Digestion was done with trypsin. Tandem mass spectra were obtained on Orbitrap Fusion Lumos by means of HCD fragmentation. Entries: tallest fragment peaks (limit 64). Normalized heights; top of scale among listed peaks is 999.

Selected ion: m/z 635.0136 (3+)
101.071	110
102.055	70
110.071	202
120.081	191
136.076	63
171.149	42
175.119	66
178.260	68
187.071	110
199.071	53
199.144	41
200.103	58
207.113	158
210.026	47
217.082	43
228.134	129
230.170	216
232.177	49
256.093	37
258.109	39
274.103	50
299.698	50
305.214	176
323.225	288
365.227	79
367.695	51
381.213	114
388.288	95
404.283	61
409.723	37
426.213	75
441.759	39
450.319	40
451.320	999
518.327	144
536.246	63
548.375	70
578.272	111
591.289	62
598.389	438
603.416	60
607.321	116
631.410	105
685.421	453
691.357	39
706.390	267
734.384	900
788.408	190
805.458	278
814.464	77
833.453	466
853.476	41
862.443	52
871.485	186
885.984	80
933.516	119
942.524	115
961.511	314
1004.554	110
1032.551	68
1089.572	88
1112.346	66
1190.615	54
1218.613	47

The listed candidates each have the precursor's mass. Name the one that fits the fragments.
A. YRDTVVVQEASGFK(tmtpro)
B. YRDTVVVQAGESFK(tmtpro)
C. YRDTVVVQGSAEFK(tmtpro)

Answer: B, YRDTVVVQAGESFK(tmtpro). Counting the matched b and y ions gives 9 for A, 15 for B and 9 for C.

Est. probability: 0.99
Ion assignments:
101.071 → immonium Q
102.055 → immonium E
120.081 → immonium F
136.076 → immonium Y
171.149 → int. VV-CO
187.071 → int. GE
199.071 → int. DT-H2O
199.144 → int. VV
200.103 → int. QA
217.082 → int. DT
228.134 → int. VQ
256.093 → int. GES-H2O
258.109 → int. AGE
274.103 → int. GES
299.698 → y2++
305.214 → whole tag
367.695 → b6++
451.320 → y1
536.246 → b4
598.389 → y2
685.421 → y3
706.390 → a6
734.384 → b6
805.458 → a7
814.464 → y4
833.453 → b7
853.476 → y5-H2O
871.485 → y5
933.516 → a8
942.524 → y6
961.511 → b8
1004.554 → a9
1032.551 → b9
1089.572 → b10
1190.615 → a11
1218.613 → b11